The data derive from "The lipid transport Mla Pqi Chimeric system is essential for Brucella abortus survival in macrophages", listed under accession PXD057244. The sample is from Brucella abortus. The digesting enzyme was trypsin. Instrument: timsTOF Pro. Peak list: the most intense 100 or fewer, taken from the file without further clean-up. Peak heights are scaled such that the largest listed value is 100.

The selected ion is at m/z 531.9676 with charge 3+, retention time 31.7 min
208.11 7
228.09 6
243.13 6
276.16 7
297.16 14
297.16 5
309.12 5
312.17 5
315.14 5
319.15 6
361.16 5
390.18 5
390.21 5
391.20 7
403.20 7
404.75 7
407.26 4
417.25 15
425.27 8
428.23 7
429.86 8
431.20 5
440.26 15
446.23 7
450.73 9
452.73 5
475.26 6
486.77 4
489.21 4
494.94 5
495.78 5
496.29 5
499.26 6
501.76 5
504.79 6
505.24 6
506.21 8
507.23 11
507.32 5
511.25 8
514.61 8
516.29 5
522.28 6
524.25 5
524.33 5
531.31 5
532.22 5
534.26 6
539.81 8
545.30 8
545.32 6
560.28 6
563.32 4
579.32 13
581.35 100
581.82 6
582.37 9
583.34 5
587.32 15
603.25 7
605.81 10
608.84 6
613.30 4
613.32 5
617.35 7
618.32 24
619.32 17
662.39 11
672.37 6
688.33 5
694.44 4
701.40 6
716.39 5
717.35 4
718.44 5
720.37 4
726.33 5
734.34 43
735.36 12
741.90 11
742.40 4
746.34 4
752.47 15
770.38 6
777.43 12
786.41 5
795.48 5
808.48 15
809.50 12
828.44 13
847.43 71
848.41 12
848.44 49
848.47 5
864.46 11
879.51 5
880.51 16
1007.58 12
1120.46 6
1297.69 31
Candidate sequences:
* LAIAM(+15.99)AQAGGIGVIHR	99%
Monoisotopic mass: 1592.8821 Da; Precursor error: -0.7 ppm; Intensity explained: 23%; Bond coverage: 10 of 15; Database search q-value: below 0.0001; From protein: Inosine-5'-monophosphate dehydrogenase (guaB, Q577G1); Position in protein: 62-77; Stretches of unproven order: L1-A4, H15-R16
Matched peaks:
mz,ion
312.17,y2
425.27,y3
524.33,y4
581.35,y5
694.44,y6
808.48,y8
404.75,y8²⁺
879.51,y9
440.26,y9²⁺
1007.58,y10
539.81,y11²⁺
613.32,y12²⁺
516.29,b5
587.32,b6
786.41,b8
495.78,y10-NH3²⁺
701.40,b15-H2O²⁺
403.20,int(AIAM(+15.99))